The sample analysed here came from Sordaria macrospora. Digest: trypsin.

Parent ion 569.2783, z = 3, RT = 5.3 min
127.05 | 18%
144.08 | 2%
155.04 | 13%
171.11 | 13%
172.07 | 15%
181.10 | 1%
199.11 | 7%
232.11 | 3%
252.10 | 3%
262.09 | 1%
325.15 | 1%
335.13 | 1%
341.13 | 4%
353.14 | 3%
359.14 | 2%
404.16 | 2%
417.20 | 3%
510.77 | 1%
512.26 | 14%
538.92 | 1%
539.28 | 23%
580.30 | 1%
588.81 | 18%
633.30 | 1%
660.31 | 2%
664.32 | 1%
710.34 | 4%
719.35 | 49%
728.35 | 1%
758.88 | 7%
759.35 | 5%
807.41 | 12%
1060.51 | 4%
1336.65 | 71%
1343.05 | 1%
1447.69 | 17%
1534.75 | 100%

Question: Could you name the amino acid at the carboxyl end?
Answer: That is alanine (A).

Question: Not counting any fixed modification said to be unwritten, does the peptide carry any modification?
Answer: Yes. To report: carbamidomethylation on C5.

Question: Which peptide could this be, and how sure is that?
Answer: {"GNPTC(cam)VGGRPHRPETA": "99%"}

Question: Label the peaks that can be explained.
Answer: 144.08 is a2+; 155.04 is b2-NH3+; 171.11 is internal PT-CO; 172.07 is b2+; 181.10 is internal PT-H2O; 199.11 is internal PT; 252.10 is b3-NH3+; 262.09 is internal TC(cam); 341.13 is internal PTC(cam)-H2O; 353.14 is b4-NH3+; 359.14 is internal PTC(cam); 417.20 is y4+; 510.77 is y9++; 512.26 is y14+++; 539.28 is y10++; 580.30 is y11-NH3++; 588.81 is y11++; 660.31 is y12-NH3++; 719.35 is y13++; 758.88 is y14-H2O++; 807.41 is y7+; 1336.65 is y12+; 1534.75 is y14+